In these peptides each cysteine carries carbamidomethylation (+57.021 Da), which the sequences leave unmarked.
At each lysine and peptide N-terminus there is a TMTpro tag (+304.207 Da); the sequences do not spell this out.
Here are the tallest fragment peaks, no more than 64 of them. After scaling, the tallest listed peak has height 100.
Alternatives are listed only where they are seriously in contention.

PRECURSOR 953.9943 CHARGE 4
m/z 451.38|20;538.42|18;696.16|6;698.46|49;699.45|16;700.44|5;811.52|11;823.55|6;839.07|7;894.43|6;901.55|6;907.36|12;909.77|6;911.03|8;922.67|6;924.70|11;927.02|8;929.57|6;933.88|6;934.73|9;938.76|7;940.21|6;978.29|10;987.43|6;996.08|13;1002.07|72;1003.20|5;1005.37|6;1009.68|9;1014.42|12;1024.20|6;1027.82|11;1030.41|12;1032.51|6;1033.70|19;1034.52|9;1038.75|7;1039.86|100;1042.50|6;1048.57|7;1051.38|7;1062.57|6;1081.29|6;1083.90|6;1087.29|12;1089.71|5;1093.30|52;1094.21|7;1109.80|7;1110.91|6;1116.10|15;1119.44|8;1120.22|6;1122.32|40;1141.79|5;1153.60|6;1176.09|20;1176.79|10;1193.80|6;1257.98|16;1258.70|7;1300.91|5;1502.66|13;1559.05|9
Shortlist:
1) DNAAVDGISLHLQDICPLLYSTDDAICSK (0.90)
Mods: only the fixed ones
Monoisotopic mass: 3811.9258 Da
Mass error: +5.8 ppm
Matched intensity: 20%
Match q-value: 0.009
From protein: Nuclear pore complex protein Nup155 (NUP155, O75694)
Location: 848-876
Precursor neutral mass: 3811.948 Da
Order taken from the database: D1-D14, I15-C16, Y20-A25
Fragment matches: 451.38 is y1 | 538.42 is y2 | 698.46 is y3 | 811.52 is y4 | 929.57 is b7-18 | 1014.42 is b16^2 | 1030.41 is y15^2 | 1042.50 is b8-18 | 1062.57 is b17^2 | 1119.44 is b18^2 | 1176.09 is b19^2

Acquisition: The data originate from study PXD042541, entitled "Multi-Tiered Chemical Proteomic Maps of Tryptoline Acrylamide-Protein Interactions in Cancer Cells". Species sampled: Homo sapiens. Conditions of this sample: strain: Ramos; material: cells. The digesting enzyme was trypsin. These are CID spectra. Low-resolution MS/MS; allow 0.5 m/z on fragment masses.